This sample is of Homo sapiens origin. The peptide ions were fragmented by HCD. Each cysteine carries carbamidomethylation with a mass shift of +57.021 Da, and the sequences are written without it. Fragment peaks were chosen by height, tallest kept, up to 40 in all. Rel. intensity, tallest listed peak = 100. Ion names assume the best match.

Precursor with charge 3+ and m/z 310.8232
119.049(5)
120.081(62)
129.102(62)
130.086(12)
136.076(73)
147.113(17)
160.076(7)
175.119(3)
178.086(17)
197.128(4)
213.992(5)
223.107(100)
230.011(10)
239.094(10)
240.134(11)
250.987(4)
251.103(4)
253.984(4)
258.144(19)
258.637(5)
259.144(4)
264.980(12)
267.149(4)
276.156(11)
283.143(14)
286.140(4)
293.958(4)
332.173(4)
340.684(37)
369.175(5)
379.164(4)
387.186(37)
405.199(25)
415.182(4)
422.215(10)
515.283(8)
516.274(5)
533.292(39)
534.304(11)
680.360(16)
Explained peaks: 147.113 is y_1 +K; 276.156 is y_2 +E; 405.199 is y_3 +E; 533.292 is y_4 +K; 267.149 is y_4^2; 680.360 is y_5 +F; 340.684 is y_5^2; 422.215 is y_6^2 +Y; 251.103 is b_2 +SY; 129.102 is y_1-H2O; 130.086 is y_1-NH3; 258.144 is y_2-H2O; 387.186 is y_3-H2O; 515.283 is y_4-H2O; 258.637 is y_4-NH3^2; 332.173 is y_5-NH3^2; 223.107 is a_2; 120.081 is F immonium; 136.076 is Y immonium
Peptide candidates:
  SYFKEEK [99%]
Mods: none | Formula: C43H63N9O14 | Cleavages seen: 6 of 6 | Observed mass: 929.448 Da